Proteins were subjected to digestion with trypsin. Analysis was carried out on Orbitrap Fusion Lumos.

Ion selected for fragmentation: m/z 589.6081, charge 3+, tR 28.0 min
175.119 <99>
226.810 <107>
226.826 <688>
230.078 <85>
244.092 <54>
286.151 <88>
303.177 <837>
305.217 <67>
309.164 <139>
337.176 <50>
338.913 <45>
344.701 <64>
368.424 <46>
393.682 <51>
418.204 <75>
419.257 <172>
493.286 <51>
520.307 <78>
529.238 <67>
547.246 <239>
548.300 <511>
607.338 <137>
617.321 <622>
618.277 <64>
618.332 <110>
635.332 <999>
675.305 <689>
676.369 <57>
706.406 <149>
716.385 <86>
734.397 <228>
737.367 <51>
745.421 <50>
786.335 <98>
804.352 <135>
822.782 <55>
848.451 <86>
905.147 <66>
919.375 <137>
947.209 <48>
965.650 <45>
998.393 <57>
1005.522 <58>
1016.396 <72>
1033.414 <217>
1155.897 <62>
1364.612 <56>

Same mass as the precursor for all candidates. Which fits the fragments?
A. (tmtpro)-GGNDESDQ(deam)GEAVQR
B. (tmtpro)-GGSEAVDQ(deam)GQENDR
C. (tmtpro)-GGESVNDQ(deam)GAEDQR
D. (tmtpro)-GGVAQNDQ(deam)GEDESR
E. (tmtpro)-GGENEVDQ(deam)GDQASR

C, i.e. (tmtpro)-GGESVNDQ(deam)GAEDQR. The b and y ion matches total 3 for A, 3 for B, 12 for C, 2 for D and 3 for E.

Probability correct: 99%
Interpreted peaks: 175.119 is y(1); 230.078 is int. ND; 244.092 is int. DQ; 286.151 is y(2)-NH3; 303.177 is y(2); 305.217 is intact tag; 418.204 is y(3); 419.257 is b(2); 520.307 is a(3); 529.238 is y(4)-H2O; 547.246 is y(4); 548.300 is b(3); 607.338 is a(4); 617.321 is b(4)-H2O; 635.332 is b(4); 675.305 is y(6); 706.406 is a(5); 716.385 is b(5)-H2O; 734.397 is b(5); 786.335 is y(7)-H2O; 804.352 is y(7); 919.375 is y(8); 1016.396 is y(9)-NH3; 1033.414 is y(9)